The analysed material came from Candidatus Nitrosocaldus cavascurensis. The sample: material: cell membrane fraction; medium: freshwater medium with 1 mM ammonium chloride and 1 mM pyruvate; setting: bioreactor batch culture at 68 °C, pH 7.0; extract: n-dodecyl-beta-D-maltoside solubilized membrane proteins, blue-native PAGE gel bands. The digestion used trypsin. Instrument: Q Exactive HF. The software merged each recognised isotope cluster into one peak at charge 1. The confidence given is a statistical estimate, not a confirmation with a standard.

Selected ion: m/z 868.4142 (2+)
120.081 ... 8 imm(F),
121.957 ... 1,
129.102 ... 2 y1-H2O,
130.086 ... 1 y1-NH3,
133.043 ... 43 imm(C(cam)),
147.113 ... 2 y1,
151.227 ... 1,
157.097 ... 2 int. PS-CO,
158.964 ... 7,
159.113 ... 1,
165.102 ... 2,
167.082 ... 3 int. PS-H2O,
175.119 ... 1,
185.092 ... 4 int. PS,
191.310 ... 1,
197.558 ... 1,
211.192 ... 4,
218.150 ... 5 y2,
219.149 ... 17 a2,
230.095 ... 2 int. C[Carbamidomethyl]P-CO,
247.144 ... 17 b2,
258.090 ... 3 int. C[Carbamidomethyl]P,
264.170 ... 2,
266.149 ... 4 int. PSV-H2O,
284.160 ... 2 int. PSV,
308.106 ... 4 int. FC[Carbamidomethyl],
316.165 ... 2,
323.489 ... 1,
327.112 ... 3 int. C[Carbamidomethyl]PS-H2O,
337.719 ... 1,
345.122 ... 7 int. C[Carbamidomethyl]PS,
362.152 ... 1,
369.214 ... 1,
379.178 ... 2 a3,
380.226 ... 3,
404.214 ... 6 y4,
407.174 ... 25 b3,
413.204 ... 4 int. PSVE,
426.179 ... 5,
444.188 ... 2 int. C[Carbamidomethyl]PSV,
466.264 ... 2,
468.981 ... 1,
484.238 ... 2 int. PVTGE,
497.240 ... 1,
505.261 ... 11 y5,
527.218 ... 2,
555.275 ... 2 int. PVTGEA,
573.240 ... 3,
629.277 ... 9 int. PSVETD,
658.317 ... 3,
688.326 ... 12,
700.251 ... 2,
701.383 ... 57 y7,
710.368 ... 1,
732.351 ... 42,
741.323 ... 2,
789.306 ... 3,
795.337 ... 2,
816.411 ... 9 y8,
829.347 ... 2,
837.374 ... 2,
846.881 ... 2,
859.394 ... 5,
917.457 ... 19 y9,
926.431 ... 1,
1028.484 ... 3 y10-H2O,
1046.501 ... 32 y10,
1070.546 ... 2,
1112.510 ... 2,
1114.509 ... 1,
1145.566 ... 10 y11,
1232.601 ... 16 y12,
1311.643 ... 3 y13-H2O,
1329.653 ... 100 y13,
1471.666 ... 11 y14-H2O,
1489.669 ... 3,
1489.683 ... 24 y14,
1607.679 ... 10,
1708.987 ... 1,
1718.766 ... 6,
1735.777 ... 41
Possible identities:
1) VFC[Carbamidomethyl]PSVETDPVTGEAK - near certain
PTMs: carbamidomethylation on C3
Calculated monoisotopic mass: 1734.8135 Da
Precursor error: +0.2 ppm
Explained intensity: 72%
Bond coverage: 12 of 15
Species: Candidatus Nitrosocaldus
Measured neutral mass: 1734.814 Da